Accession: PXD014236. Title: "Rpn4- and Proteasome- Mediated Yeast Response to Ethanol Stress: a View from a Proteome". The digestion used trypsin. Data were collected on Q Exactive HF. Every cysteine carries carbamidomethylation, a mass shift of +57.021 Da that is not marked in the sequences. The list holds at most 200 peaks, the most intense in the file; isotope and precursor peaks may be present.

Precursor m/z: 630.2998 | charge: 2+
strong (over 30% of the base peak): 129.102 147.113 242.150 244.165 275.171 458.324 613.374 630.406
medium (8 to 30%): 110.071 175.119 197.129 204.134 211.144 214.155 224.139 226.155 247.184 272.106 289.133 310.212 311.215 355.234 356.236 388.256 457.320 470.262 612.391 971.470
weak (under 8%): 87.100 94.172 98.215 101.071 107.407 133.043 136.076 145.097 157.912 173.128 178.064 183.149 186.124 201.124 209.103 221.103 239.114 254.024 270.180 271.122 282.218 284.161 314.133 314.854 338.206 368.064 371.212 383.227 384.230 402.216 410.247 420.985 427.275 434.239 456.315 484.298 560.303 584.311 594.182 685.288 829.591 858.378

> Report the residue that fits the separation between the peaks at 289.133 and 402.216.
Measured gap 113.083 versus residue mass 113.084: a match to leucine or isoleucine (L/I).

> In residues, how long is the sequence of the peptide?
A total of 11 residues.

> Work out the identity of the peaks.
129.102,y1-H2O
133.043,a1
147.113,y1
226.155,y2-H2O
244.165,y2
271.122,b2-H2O
272.106,b2-NH3
289.133,b2
402.216,b3
470.262,y4
685.288,b6-H2O
858.378,y8
971.470,y9

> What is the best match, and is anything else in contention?
#1 CKLDDASPEPK (very strong, 99%)

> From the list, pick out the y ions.
y1, y2, y4, y8 and y9.

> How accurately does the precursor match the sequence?
A theoretical m/z of 630.3005 puts the error at -1.0 ppm.